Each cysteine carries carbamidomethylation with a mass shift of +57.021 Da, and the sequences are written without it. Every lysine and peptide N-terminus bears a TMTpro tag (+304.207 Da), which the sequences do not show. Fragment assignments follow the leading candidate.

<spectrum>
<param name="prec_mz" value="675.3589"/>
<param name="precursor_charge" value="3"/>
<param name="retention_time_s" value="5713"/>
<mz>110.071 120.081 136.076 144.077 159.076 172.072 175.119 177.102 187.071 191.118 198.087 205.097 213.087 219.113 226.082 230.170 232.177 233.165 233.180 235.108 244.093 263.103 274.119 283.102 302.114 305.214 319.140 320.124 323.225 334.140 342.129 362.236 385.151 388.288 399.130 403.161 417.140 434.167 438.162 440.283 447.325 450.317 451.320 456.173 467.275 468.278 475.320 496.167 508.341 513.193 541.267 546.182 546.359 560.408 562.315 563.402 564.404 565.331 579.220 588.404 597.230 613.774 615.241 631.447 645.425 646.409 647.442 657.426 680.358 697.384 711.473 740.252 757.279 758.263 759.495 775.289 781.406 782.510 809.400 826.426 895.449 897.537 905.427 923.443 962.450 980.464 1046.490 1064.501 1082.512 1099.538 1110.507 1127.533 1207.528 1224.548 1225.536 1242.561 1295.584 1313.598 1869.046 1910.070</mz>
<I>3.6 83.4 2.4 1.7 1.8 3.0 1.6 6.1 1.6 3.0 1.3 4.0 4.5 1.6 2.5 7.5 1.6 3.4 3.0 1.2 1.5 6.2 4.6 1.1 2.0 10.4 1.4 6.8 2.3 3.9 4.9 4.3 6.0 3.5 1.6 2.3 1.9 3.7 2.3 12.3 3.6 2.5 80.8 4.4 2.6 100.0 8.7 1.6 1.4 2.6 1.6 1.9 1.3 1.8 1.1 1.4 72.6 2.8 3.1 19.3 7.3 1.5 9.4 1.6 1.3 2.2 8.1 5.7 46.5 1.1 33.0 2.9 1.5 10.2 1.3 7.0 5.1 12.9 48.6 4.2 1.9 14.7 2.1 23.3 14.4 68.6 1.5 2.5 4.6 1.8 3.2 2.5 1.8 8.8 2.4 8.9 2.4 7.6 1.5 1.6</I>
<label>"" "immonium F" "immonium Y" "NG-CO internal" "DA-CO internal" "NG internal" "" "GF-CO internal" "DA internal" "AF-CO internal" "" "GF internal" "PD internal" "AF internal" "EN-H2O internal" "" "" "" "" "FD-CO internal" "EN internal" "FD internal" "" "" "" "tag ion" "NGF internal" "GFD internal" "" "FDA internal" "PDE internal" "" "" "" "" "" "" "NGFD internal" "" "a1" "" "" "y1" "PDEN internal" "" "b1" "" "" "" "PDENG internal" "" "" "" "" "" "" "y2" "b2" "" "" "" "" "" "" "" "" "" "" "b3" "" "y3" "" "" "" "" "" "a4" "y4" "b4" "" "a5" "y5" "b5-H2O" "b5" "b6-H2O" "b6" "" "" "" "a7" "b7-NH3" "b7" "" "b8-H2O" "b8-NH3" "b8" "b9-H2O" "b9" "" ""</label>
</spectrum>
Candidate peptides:
- YPDENGFDAFLK 99%
Mods: only the fixed ones; Molecular formula: C82[13C]14H140N16[15N]4O27; Calculated mass: 2023.0548 Da; Precursor mass error: +0.0 ppm; Share of listed intensity explained: 80%; Backbone bonds with an ion: 11 of 11; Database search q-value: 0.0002; Species: Rattus norvegicus; Order taken from the database: none

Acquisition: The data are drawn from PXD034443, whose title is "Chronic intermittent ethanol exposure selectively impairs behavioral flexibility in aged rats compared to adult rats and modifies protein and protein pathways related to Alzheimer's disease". Source organism: Rattus norvegicus. Sample conditions: material: hippocampus; time: young adult (8 weeks old at start); tmt mix: ethanol gavage and water gavage rats; fraction: 1. Digestion of the proteins employed trypsin. Measured on Q Exactive HF.